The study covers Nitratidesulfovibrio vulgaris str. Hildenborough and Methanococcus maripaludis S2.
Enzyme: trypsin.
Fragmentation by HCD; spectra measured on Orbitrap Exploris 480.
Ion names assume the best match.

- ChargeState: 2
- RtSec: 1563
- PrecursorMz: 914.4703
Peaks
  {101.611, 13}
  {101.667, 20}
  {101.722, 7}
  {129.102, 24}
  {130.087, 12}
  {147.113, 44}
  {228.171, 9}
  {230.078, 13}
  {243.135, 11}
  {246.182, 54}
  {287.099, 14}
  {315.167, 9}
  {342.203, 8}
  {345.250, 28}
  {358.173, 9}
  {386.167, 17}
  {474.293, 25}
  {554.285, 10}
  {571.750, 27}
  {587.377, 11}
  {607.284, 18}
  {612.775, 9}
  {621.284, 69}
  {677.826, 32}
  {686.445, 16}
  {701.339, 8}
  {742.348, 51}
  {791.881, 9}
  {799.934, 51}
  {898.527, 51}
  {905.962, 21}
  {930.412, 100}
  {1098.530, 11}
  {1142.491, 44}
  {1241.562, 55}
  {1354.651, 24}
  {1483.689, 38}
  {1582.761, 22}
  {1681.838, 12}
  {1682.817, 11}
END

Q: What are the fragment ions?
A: 147.113 y1; 246.182 y2; 345.250 y3; 474.293 y4; 587.377 y5; 686.445 y6; 898.527 y8; 799.934 y15^2; 230.078 b2; 287.099 b3; 386.167 b4; 930.412 b9; 1142.491 b11; 571.750 b11^2; 1241.562 b12; 621.284 b12^2; 1354.651 b13; 677.826 b13^2; 1483.689 b14; 742.348 b14^2; 1582.761 b15; 791.881 b15^2; 1681.838 b16; 129.102 y1-H2O; 130.087 y1-NH3; 228.171 y2-H2O; 612.775 b12-NH3^2; 358.173 a4; 905.962 p-NH3^2; 243.135 IE internal; 342.203 VIE internal; 554.285 PDVIE internal

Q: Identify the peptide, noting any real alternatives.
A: NDGVAMRADPDVIEVVK, 0.99

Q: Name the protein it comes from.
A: Methyl-coenzyme M reductase subunit gamma (mcrG, Q6LWZ6, Methanococcus maripaludis), residues 223 to 239.

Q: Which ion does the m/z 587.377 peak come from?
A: At m/z 587.377 the ion is y5, which denotes the last 5 residues (IEVVK), charge 1+.

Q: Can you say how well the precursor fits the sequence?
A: Referenced to the computed m/z of 914.4671, the error is +3.5 ppm.